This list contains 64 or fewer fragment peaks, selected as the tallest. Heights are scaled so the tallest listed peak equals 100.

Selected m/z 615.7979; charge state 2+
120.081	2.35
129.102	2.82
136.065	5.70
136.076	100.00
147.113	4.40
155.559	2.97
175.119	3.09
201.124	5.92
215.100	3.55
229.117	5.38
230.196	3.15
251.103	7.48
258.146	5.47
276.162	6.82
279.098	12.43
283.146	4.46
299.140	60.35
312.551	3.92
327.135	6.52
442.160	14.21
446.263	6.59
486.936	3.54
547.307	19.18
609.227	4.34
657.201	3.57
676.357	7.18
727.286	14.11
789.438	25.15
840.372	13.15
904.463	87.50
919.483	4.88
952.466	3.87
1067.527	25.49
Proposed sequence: YYDLETGLEK (99%)
Calculated mass: 1229.5816 Da
Error: -0.3 ppm
Share of listed intensity explained: 83%
Backbone bonds with an ion: 7 of 9
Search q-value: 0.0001
Protein: Uncharacterized protein LOC113498449 (LOC113498449, A0A7E5W0W7)
Location: 1347-1356
Taxon: Trichoplusia ni
Measured neutral mass: 1229.581 Da
Residues the ladder does not order: G7-E9
Interpreted peaks:
120.081	2.35 ?
129.102	2.82 y1-H2O+
136.065	5.70 ?
136.076	100.00 imm Y
147.113	4.40 y1+
155.559	2.97 ?
175.119	3.09 ?
201.124	5.92 internal-DL-CO
215.100	3.55 ?
229.117	5.38 internal-DL
230.196	3.15 ?
251.103	7.48 internal-YD-CO
258.146	5.47 y2-H2O+
276.162	6.82 ?
279.098	12.43 internal-YD
283.146	4.46 ?
299.140	60.35 a2+
312.551	3.92 ?
327.135	6.52 b2+
442.160	14.21 b3+
446.263	6.59 y4+
486.936	3.54 ?
547.307	19.18 y5+
609.227	4.34 ?
657.201	3.57 ?
676.357	7.18 y6+
727.286	14.11 ?
789.438	25.15 y7+
840.372	13.15 ?
904.463	87.50 y8+
919.483	4.88 ?
952.466	3.87 ?
1067.527	25.49 y9+

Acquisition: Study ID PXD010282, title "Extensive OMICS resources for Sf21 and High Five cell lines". The study covers Spodoptera frugiperda and Trichoplusia ni. Conditions of this sample: strain: High Five; material: cells; extract: tryptic peptides, high pH reversed-phase prefractionated; method: MaxQuant Andromeda peak list, HCD FTMS. Protease: trypsin. Multiply charged fragments may be listed at their singly charged m/z, since the data were charge-deconvoluted.